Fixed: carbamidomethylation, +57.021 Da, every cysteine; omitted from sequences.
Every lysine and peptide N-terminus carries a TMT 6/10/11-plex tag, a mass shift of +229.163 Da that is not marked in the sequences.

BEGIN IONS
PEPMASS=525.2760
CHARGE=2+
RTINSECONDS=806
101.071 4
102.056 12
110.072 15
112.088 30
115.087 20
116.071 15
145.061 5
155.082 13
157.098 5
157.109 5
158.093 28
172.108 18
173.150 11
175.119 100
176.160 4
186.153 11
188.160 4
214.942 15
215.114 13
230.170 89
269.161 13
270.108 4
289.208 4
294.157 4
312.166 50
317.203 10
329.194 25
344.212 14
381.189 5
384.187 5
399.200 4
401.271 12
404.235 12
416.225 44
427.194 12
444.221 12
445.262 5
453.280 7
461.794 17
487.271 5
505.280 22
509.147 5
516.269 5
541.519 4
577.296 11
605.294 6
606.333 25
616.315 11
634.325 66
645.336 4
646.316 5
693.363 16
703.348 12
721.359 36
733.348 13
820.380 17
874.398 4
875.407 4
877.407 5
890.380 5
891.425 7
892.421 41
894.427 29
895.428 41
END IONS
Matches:
1. SSTESPGR, probability 99%
Molecular formula: C39[13C]4H73N12[15N]O17; Calculated mass: 1048.5352 Da; Intensity explained: 61%; Backbone bonds with an ion: 6 of 7; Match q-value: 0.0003; From protein: Synaptophysin-like protein 2 (Sypl2, O89104); Organism: Mus musculus; Measured neutral mass: 1048.537 Da
Assigned peaks: 175.119 = y1, 329.194 = y3, 416.225 = y4, 646.316 = y6, 733.348 = y7, 317.203 = b1, 404.235 = b2, 505.280 = b3, 634.325 = b4, 721.359 = b5, 157.109 = y1-H2O, 158.093 = y1-NH3, 215.114 = y2-NH3, 312.166 = y3-NH3, 399.200 = y4-NH3, 487.271 = b3-H2O, 616.315 = b4-H2O, 703.348 = b5-H2O, 289.208 = a1, 606.333 = a4, 693.363 = a5, 516.269 = parent-H2O 2+, 155.082 = internal-PG, 102.056 = imm. E, 112.088 = imm. R-NH3, 230.170 = intact tag

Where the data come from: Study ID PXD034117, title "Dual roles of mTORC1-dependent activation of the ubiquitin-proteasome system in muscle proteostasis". Sample organism: Mus musculus. The protein sample was treated with trypsin for digestion. Instrument: Q Exactive HF.